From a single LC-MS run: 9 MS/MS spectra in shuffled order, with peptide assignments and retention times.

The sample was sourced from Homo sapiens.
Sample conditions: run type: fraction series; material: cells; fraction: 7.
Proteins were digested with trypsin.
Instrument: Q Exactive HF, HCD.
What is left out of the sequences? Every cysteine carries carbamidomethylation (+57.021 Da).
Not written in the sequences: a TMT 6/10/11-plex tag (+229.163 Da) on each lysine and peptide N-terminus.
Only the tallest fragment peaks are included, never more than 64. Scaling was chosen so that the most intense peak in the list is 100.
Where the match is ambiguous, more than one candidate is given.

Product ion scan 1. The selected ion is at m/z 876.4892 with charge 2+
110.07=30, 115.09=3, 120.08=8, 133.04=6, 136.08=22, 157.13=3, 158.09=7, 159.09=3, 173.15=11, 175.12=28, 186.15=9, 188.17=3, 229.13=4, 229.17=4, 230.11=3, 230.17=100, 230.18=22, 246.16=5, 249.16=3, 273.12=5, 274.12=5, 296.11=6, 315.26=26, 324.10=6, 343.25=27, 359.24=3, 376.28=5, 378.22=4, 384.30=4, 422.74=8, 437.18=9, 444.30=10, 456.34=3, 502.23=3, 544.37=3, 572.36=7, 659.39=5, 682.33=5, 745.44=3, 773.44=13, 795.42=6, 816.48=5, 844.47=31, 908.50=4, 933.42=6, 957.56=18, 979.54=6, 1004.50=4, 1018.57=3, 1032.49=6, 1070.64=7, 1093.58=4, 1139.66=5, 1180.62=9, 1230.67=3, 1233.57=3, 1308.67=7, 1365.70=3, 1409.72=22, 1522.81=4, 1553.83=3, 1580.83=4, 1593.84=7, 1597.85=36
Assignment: ITQSNAILCYIAR
Conf.: very high
Next best: none in contention
Labelled peaks:
m/z 175.12: y1
m/z 246.16: y2
m/z 359.24: y3
m/z 682.33: y5
m/z 795.42: y6
m/z 908.50: y7
m/z 979.54: y8
m/z 1093.58: y9
m/z 1180.62: y10
m/z 1308.67: y11
m/z 1409.72: y12
m/z 343.25: b1
m/z 444.30: b2
m/z 572.36: b3
m/z 659.39: b4
m/z 773.44: b5
m/z 844.47: b6
m/z 957.56: b7
m/z 1070.64: b8
m/z 1230.67: b9
m/z 158.09: y1-17
m/z 229.13: y2-17
m/z 315.26: a1
m/z 544.37: a3
m/z 745.44: a5
m/z 816.48: a6
m/z 230.11: internal-TQ
m/z 273.12: internal-SNA
m/z 274.12: internal-LC
m/z 296.11: internal-CY-28
m/z 324.10: internal-CY
m/z 437.18: internal-LCY
m/z 133.04: immonium C(cam)
m/z 136.08: immonium Y
m/z 230.17: tag ion
tR = 104.8 min

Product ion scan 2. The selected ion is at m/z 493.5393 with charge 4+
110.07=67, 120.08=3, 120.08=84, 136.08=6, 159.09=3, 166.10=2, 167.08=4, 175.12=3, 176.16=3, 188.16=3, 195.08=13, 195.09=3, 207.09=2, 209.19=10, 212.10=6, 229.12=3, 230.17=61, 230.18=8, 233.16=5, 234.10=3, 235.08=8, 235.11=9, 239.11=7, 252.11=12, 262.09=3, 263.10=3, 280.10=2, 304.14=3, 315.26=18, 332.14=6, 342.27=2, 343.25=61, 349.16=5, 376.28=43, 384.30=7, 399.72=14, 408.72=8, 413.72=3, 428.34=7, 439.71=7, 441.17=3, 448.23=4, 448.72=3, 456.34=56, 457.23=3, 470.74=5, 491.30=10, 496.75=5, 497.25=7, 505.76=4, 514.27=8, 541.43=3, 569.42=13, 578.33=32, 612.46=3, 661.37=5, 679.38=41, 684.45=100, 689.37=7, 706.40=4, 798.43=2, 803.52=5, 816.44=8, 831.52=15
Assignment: LIIDFIPNHTSDK
Conf.: very high
Next best: none in contention
Labelled peaks:
m/z 376.28: y1
m/z 491.30: y2
m/z 578.33: y3
m/z 679.38: y4
m/z 816.44: y5
m/z 408.72: y5^2
m/z 514.27: y7^2
m/z 343.25: b1
m/z 456.34: b2
m/z 569.42: b3
m/z 684.45: b4
m/z 831.52: b5
m/z 798.43: b12^2
m/z 661.37: y4-18
m/z 399.72: y5-18^2
m/z 457.23: y6-17^2
m/z 505.76: y7-17^2
m/z 315.26: a1
m/z 428.34: a2
m/z 541.43: a3
m/z 803.52: a5
m/z 212.10: internal-PN
m/z 229.12: internal-ID
m/z 235.11: internal-DF-28
m/z 239.11: internal-HT
m/z 252.11: internal-NH
m/z 263.10: internal-DF
m/z 349.16: internal-PNH
m/z 441.17: internal-HTSD
m/z 110.07: immonium H
m/z 120.08: immonium F
m/z 230.17: tag ion
tR = 106.0 min

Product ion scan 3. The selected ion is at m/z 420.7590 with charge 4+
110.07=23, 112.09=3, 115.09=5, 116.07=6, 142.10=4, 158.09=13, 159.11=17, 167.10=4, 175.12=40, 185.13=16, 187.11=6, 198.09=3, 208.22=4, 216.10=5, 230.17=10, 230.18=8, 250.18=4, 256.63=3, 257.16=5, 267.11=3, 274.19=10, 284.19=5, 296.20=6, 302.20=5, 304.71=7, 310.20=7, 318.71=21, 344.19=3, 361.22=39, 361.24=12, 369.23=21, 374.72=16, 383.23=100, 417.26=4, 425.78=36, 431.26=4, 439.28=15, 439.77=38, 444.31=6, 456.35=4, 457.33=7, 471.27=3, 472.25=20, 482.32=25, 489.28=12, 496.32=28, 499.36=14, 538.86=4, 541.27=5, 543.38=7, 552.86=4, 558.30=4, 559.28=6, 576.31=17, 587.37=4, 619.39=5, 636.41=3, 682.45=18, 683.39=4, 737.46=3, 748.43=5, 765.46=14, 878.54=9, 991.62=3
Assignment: LRHEILLSQSVR
Conf.: very high
Next best: none in contention
Labelled peaks:
m/z 175.12: y1
m/z 274.19: y2
m/z 361.22: y3
m/z 489.28: y4
m/z 576.31: y5
m/z 499.36: b2
m/z 250.18: b2^2
m/z 636.41: b3
m/z 318.71: b3^2
m/z 765.46: b4
m/z 383.23: b4^2
m/z 878.54: b5
m/z 439.77: b5^2
m/z 991.62: b6
m/z 496.32: b6^2
m/z 552.86: b7^2
m/z 158.09: y1-17
m/z 257.16: y2-17
m/z 344.19: y3-17
m/z 471.27: y4-18
m/z 472.25: y4-17
m/z 558.30: y5-18
m/z 559.28: y5-17
m/z 619.39: b3-17
m/z 310.20: b3-17^2
m/z 748.43: b4-17
m/z 374.72: b4-17^2
m/z 431.26: b5-17^2
m/z 587.37: b8-18^2
m/z 737.46: a4
m/z 159.11: internal-SV-28
m/z 187.11: internal-SV
m/z 198.09: internal-SQ-18
m/z 216.10: internal-SQ
m/z 267.11: internal-HE
m/z 110.07: immonium H
m/z 112.09: immonium R-17
m/z 230.17: tag ion
tR = 38.5 min

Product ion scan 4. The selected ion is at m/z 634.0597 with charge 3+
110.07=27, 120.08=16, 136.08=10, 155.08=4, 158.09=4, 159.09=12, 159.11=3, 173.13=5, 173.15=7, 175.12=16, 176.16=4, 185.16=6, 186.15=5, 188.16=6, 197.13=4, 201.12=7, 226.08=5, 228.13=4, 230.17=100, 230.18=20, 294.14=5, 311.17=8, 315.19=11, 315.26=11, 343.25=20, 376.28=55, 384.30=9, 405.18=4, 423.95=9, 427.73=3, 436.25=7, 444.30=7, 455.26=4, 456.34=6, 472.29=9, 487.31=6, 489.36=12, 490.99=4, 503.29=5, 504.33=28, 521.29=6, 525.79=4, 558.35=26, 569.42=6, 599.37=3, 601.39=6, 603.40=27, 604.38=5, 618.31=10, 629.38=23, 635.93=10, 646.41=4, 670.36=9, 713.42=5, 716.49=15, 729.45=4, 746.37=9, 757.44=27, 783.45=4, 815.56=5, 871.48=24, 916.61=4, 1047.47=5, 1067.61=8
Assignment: ITNAQNITVIVQK
Conf.: very high
Next best: none in contention
Labelled peaks:
m/z 376.28: y1
m/z 504.33: y2
m/z 603.40: y3
m/z 716.49: y4
m/z 815.56: y5
m/z 916.61: y6
m/z 343.25: b1
m/z 444.30: b2
m/z 558.35: b3
m/z 629.38: b4
m/z 757.44: b5
m/z 871.48: b6
m/z 487.31: y2-17
m/z 1067.61: b8-18
m/z 315.26: a1
m/z 601.39: a4
m/z 729.45: a5
m/z 230.17: tag ion
tR = 90.6 min

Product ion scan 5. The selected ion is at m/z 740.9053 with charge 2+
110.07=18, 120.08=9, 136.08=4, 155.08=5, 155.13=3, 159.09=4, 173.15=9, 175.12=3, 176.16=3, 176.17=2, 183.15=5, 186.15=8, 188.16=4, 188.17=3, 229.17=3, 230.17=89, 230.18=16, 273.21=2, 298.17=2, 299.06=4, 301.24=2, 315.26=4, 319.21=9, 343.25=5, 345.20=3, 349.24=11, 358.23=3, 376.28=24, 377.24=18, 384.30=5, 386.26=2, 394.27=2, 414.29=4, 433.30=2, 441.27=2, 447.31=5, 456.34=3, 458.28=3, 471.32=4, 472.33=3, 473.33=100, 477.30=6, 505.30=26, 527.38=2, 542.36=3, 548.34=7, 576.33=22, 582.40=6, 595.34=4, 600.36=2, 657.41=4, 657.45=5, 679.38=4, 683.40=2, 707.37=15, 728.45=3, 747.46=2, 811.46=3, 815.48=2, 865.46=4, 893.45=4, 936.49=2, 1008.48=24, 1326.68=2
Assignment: FQAMWDPK
Conf.: very high
Next best: none in contention
Labelled peaks:
m/z 376.28: y1
m/z 473.33: y2
m/z 377.24: b1
m/z 505.30: b2
m/z 576.33: b3
m/z 707.37: b4
m/z 893.45: b5
m/z 1008.48: b6
m/z 349.24: a1
m/z 477.30: a2
m/z 548.34: a3
m/z 679.38: a4
m/z 865.46: a5
m/z 120.08: immonium F
m/z 159.09: immonium W
m/z 230.17: tag ion
tR = 91.3 min

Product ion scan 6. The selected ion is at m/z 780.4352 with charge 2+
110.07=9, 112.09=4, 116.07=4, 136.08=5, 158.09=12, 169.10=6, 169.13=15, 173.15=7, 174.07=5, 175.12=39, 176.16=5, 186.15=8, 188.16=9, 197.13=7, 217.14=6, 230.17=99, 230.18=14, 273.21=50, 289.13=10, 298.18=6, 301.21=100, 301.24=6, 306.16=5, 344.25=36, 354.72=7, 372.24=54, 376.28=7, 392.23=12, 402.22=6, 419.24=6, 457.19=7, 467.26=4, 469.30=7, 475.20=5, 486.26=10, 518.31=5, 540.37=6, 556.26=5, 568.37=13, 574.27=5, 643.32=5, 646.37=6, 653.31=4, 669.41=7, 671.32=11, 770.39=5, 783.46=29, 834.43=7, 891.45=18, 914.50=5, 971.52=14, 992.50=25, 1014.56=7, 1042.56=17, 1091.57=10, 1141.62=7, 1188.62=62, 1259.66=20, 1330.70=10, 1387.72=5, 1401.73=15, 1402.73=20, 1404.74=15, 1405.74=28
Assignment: AAPVTGGMGAVLMR
Conf.: very high
Next best: none in contention
Labelled peaks:
m/z 175.12: y1
m/z 306.16: y2
m/z 419.24: y3
m/z 518.31: y4
m/z 646.37: y6
m/z 834.43: y8
m/z 891.45: y9
m/z 992.50: y10
m/z 1091.57: y11
m/z 1188.62: y12
m/z 1259.66: y13
m/z 301.21: b1
m/z 372.24: b2
m/z 469.30: b3
m/z 568.37: b4
m/z 669.41: b5
m/z 783.46: b7
m/z 914.50: b8
m/z 971.52: b9
m/z 1042.56: b10
m/z 1141.62: b11
m/z 158.09: y1-17
m/z 289.13: y2-17
m/z 402.22: y3-17
m/z 273.21: a1
m/z 344.25: a2
m/z 540.37: a4
m/z 1014.56: a10
m/z 169.10: internal-AP
m/z 169.13: internal-PV-28
m/z 197.13: internal-PV
m/z 298.18: internal-PVT
m/z 112.09: immonium R-17
m/z 230.17: tag ion
tR = 80.0 min

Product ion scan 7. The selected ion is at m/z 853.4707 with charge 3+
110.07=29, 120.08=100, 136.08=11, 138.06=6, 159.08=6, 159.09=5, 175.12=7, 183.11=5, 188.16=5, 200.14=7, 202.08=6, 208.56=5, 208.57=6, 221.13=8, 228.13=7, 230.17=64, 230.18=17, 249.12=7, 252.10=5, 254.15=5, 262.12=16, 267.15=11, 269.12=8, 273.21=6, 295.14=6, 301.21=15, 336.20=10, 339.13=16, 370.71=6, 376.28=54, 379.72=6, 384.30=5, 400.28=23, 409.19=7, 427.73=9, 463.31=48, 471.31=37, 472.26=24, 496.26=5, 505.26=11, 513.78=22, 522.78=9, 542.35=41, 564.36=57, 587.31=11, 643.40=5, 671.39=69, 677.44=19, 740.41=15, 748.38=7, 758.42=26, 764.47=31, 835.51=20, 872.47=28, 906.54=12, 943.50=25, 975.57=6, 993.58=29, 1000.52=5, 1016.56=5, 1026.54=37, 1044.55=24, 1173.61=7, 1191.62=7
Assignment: AVAAESNATFFNISAASLTSK
Conf.: very high
Next best: none in contention
Labelled peaks:
m/z 376.28: y1
m/z 463.31: y2
m/z 564.36: y3
m/z 677.44: y4
m/z 764.47: y5
m/z 835.51: y6
m/z 906.54: y7
m/z 993.58: y8
m/z 301.21: b1
m/z 400.28: b2
m/z 471.31: b3
m/z 542.35: b4
m/z 671.39: b5
m/z 758.42: b6
m/z 872.47: b7
m/z 943.50: b8
m/z 1044.55: b9
m/z 1191.62: b10
m/z 975.57: y8-18
m/z 1000.52: y17-17^2
m/z 740.41: b6-18
m/z 1026.54: b9-18
m/z 1173.61: b10-18
m/z 273.21: a1
m/z 643.40: a5
m/z 1016.56: a9
m/z 159.08: internal-SA
m/z 200.14: internal-NI-28
m/z 202.08: internal-SN
m/z 221.13: internal-TF-28
m/z 228.13: internal-NI
m/z 249.12: internal-TF
m/z 262.12: internal-FN
m/z 267.15: internal-FF-28
m/z 295.14: internal-FF
m/z 409.19: internal-FFN
m/z 120.08: immonium F
m/z 230.17: tag ion
tR = 120.1 min

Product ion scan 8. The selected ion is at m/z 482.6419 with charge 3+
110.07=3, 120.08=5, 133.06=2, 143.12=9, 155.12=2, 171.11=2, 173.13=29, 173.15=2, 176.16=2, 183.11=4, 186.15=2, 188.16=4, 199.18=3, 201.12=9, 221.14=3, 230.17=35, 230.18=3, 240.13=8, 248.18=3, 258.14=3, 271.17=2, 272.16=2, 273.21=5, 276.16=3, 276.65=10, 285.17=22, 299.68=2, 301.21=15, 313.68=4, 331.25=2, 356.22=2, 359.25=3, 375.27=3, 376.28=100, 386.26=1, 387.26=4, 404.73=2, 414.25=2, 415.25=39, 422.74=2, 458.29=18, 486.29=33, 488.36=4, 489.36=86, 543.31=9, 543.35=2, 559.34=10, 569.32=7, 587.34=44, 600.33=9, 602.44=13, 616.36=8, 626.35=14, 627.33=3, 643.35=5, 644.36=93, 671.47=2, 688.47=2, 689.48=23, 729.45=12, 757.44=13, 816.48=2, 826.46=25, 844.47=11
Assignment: ANATGISLIK
Conf.: very high
Next best: none in contention
Labelled peaks:
m/z 376.28: y1
m/z 489.36: y2
m/z 602.44: y3
m/z 689.48: y4
m/z 301.21: b1
m/z 415.25: b2
m/z 486.29: b3
m/z 587.34: b4
m/z 644.36: b5
m/z 757.44: b6
m/z 844.47: b7
m/z 359.25: y1-17
m/z 671.47: y4-18
m/z 569.32: b4-18
m/z 626.35: b5-18
m/z 627.33: b5-17
m/z 826.46: b7-18
m/z 273.21: a1
m/z 387.26: a2
m/z 458.29: a3
m/z 559.34: a4
m/z 616.36: a5
m/z 729.45: a6
m/z 816.48: a7
m/z 143.12: internal-GI-28
m/z 171.11: internal-GI
m/z 173.13: internal-IS-28
m/z 183.11: internal-IS-18
m/z 201.12: internal-IS
m/z 240.13: internal-GIS-18
m/z 258.14: internal-GIS
m/z 272.16: internal-TGI
m/z 230.17: tag ion
tR = 74.5 min

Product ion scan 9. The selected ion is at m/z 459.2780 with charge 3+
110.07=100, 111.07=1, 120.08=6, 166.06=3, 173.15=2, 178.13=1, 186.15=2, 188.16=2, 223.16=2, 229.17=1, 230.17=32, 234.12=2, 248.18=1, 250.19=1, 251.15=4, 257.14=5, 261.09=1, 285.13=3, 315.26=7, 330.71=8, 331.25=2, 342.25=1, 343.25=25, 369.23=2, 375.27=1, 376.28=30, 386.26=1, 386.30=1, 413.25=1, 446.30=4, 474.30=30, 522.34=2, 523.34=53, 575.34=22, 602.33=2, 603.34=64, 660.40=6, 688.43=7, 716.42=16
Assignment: LMELHFK
Conf.: very high
Next best: none in contention
Labelled peaks:
m/z 376.28: y1
m/z 523.34: y2
m/z 660.40: y3
m/z 330.71: y3^2
m/z 343.25: b1
m/z 474.30: b2
m/z 603.34: b3
m/z 716.42: b4
m/z 315.26: a1
m/z 446.30: a2
m/z 575.34: a3
m/z 688.43: a4
m/z 223.16: internal-LH-28
m/z 251.15: internal-LH
m/z 257.14: internal-HF-28
m/z 261.09: internal-ME
m/z 285.13: internal-HF
m/z 110.07: immonium H
m/z 120.08: immonium F
m/z 230.17: tag ion
tR = 82.2 min